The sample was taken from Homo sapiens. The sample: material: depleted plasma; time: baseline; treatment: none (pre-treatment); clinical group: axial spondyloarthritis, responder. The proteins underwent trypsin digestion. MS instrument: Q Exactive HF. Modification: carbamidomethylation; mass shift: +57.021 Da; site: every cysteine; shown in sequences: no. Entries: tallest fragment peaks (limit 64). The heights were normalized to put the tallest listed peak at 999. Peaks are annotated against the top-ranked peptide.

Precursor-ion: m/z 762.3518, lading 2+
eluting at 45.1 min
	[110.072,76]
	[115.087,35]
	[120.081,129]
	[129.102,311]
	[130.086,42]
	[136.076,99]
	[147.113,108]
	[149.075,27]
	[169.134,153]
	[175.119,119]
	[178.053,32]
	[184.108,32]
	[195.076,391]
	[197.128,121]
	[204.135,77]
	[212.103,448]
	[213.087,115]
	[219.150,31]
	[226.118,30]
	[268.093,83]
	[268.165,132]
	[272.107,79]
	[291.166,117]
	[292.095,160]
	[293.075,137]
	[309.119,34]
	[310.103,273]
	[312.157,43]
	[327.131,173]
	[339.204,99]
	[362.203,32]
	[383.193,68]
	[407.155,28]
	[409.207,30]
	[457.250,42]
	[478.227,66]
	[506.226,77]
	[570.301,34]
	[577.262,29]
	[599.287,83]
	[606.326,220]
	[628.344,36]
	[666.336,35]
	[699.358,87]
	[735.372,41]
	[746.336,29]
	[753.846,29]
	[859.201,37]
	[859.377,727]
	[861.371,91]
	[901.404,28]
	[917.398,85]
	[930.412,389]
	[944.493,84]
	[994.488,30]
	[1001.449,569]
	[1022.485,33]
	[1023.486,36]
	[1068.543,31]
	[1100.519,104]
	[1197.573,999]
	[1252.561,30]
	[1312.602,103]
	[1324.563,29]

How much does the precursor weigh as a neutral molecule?
1522.689 Da. Working: subtract the proton mass 1.00728 from the m/z, then multiply by 2.

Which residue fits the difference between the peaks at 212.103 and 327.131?
The difference is 115.028, which corresponds to aspartate (D), residue mass 115.027.

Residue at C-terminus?
That is arginine (R).

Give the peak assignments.
y1 +R (175.119), y6 (859.377), y7 +A (930.412), y8 +A (1001.449), y9 +V (1100.519), y10 +P (1197.573), y10(2+) (599.287), y11 +D (1312.602), b2 +NP (212.103), b3 +D (327.131), b2-NH3 (195.076), b3-H2O (309.119), b3-NH3 (310.103), b4-NH3 (407.155), b5-NH3 (506.226), b6-NH3 (577.262), a2 (184.108), internal PV-CO (169.134), internal PV (197.128), internal PD (213.087), internal PVA (268.165), internal DPV (312.157), internal PVAA (339.204), internal DPVA (383.193), internal PDPV (409.207), imm. Y (136.076)

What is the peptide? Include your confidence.
NPDPVAAPYCYTR
Probability: 99%
Alternative assignments: none
Further peaks fit a co-eluting peptide: KAADDTWEPFASGK/2 at m/z 761.86, with y1 (147.113), y2 (204.135), y3 (291.166), y4 (362.203), y6 (606.326), y7 (735.372), b8 (917.398)